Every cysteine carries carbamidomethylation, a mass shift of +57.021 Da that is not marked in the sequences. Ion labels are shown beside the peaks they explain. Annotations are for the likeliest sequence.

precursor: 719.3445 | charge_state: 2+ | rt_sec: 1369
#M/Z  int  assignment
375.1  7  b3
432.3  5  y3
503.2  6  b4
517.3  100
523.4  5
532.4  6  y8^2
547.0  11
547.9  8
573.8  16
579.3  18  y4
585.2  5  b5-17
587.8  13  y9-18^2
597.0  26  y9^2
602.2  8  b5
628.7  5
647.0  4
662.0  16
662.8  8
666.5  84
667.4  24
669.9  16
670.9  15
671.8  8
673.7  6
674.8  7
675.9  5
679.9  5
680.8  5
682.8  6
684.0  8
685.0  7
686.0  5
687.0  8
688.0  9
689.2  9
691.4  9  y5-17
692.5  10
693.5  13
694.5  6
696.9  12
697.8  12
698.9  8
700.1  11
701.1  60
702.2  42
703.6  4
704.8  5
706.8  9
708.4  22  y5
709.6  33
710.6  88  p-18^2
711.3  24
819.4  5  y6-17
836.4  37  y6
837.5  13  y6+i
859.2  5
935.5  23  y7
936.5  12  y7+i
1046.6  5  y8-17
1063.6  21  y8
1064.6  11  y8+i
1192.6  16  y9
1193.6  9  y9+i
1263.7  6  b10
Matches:
* NMEQVQEFKER (firm)
Modifications: none
Share of listed intensity explained: 36%
Cleavages seen: 8 of 10
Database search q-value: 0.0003
Protein: ATP-dependent Clp protease proteolytic subunit (CHLRE_07g331500v5, A8IH07)
Protein positions: 304-314
Measured neutral mass: 1436.674 Da

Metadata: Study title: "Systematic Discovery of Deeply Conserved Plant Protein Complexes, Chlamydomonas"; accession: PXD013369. Origin (species): Chlamydomonas reinhardtii. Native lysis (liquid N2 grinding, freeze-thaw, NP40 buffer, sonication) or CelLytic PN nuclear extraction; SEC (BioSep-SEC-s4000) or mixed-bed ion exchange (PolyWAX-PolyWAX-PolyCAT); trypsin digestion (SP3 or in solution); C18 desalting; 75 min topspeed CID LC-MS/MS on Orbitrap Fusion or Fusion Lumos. Protease for the digest: trypsin. Fragmentation technique: CID. Fragment m/z values are accurate only to about 0.5.